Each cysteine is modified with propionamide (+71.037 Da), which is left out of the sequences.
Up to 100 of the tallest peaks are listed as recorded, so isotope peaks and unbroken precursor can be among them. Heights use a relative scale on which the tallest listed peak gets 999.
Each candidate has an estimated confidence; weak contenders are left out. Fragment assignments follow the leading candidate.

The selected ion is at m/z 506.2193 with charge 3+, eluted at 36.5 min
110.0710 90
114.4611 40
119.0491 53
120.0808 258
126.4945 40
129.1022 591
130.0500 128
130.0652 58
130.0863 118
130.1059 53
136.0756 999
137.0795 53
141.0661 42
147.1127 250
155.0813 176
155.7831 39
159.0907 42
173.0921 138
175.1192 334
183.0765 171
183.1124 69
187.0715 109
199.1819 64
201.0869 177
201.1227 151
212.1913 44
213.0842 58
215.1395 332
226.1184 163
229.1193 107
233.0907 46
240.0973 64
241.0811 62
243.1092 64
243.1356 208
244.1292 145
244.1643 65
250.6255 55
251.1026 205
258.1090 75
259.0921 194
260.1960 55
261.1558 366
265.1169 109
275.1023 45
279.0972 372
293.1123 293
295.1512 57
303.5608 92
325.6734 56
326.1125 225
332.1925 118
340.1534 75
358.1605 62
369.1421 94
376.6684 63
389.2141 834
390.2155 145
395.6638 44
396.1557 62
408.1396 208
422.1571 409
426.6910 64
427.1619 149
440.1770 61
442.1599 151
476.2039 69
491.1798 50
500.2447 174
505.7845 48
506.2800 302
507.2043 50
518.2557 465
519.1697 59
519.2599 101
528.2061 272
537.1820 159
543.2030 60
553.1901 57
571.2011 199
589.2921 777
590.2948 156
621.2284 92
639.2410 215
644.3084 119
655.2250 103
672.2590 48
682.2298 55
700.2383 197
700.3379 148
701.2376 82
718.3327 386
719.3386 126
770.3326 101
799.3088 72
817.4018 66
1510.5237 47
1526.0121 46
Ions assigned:
147.1127,y1
261.1558,y2
332.1925,y3
389.2141,y4
518.2557,y5
589.2921,y6
295.1512,y6++
718.3327,y7
817.4018,y8
279.0972,b2
442.1599,b3
571.2011,b4
700.2383,b5
799.3088,b6
129.1022,y1-H2O
130.0863,y1-NH3
244.1292,y2-NH3
500.2447,y5-H2O
250.6255,y5-H2O++
553.1901,b4-H2O
682.2298,b5-H2O
251.1026,a2
173.0921,int(EA-CO)
183.0765,int(EA-H2O)
187.0715,int(EG)
201.0869,int(EA)
201.1227,int(EV-CO)
229.1193,int(EV)
240.0973,int(AEG-H2O)
241.0811,int(EE-H2O)
243.1092,int(GAN)
258.1090,int(AEG)
259.0921,int(EE)
265.1169,int(YE-CO)
275.1023,int(YE-H2O)
293.1123,int(YE)
358.1605,int(EEV)
408.1396,int(DYE)
422.1571,int(YEE)
537.1820,int(DYEE)
136.0756,Y immonium
137.0795,Y immonium 13C
390.2155,y4 13C
519.2599,y5 13C
590.2948,y6 13C
701.2376,b5 13C
719.3386,y7 13C
Peptide: YDYEEVEAEGANK - confident, 99%
Mods: none | Calculated monoisotopic mass: 1515.6365 Da | Source protein: Phosphoglucomutase-1 (PGM1, Q08DP0) | Position in protein: 428-440 | Taxon: Bos taurus | Residues the ladder does not order: Y1-D2

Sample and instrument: The analysed material came from Bos taurus. Conditions of this sample: strain: German Holstein; material: kidney cortex and medulla; medium: total mixed ration, 15% crude protein. The peptides come from proteins digested with trypsin. Mass spectrometer used: Q Exactive HF.